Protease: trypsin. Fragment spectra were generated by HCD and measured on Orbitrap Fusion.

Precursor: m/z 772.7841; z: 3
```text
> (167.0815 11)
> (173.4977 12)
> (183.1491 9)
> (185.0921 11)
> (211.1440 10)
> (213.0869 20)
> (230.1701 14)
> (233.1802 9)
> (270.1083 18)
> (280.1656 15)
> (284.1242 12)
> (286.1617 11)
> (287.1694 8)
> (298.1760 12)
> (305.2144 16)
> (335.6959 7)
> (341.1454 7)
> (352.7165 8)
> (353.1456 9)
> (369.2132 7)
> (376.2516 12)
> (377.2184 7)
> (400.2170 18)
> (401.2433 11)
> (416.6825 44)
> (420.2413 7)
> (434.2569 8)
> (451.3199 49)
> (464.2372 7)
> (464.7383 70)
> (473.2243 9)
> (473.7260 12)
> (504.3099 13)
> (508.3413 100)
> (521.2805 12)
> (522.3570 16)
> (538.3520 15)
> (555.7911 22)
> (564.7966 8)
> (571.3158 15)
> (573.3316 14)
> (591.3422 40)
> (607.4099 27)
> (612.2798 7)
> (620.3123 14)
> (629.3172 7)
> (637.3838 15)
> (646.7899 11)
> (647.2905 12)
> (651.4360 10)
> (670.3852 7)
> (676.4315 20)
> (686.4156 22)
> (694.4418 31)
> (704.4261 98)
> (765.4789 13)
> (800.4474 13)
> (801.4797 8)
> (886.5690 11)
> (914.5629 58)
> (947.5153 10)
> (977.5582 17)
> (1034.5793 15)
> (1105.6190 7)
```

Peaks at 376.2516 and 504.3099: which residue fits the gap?
Peak-to-peak difference 128.0583; matches glutamine (Q), residue mass 128.0586.

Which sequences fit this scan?
(+304.21)-AQSLPLPSLAGPDASVGK(+304.21) (almost certain, 99%)

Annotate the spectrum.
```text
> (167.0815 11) [int(PS-H2O)]
> (173.4977 12) [?]
> (183.1491 9) [int(LP-CO)]
> (185.0921 11) [int(PS)]
> (211.1440 10) [int(LP)]
> (213.0869 20) [int(PD)]
> (230.1701 14) [?]
> (233.1802 9) [?]
> (270.1083 18) [int(GPD)]
> (280.1656 15) [int(SLP-H2O)]
> (284.1242 12) [int(PDA)]
> (286.1617 11) [?]
> (287.1694 8) [?]
> (298.1760 12) [int(SLP)]
> (305.2144 16) [whole tag]
> (335.6959 7) [?]
> (341.1454 7) [int(AGPD)]
> (352.7165 8) [?]
> (353.1456 9) [?]
> (369.2132 7) [int(PSLA)]
> (376.2516 12) [b1]
> (377.2184 7) [?]
> (400.2170 18) [?]
> (401.2433 11) [?]
> (416.6825 44) [?]
> (420.2413 7) [?]
> (434.2569 8) [?]
> (451.3199 49) [y1]
> (464.2372 7) [?]
> (464.7383 70) [?]
> (473.2243 9) [?]
> (473.7260 12) [?]
> (504.3099 13) [b2]
> (508.3413 100) [y2]
> (521.2805 12) [?]
> (522.3570 16) [?]
> (538.3520 15) [?]
> (555.7911 22) [?]
> (564.7966 8) [?]
> (571.3158 15) [?]
> (573.3316 14) [b3-H2O]
> (591.3422 40) [b3]
> (607.4099 27) [y3]
> (612.2798 7) [?]
> (620.3123 14) [?]
> (629.3172 7) [?]
> (637.3838 15) [?]
> (646.7899 11) [?]
> (647.2905 12) [?]
> (651.4360 10) [?]
> (670.3852 7) [?]
> (676.4315 20) [y4-H2O]
> (686.4156 22) [b4-H2O]
> (694.4418 31) [y4]
> (704.4261 98) [b4]
> (765.4789 13) [y5]
> (800.4474 13) [?]
> (801.4797 8) [b5]
> (886.5690 11) [a6]
> (914.5629 58) [b6]
> (947.5153 10) [?]
> (977.5582 17) [y7]
> (1034.5793 15) [y8]
> (1105.6190 7) [y9]
```

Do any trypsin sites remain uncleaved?
No missed sites.

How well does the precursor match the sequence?
Calculated m/z 772.7855 implies an error of -1.8 ppm.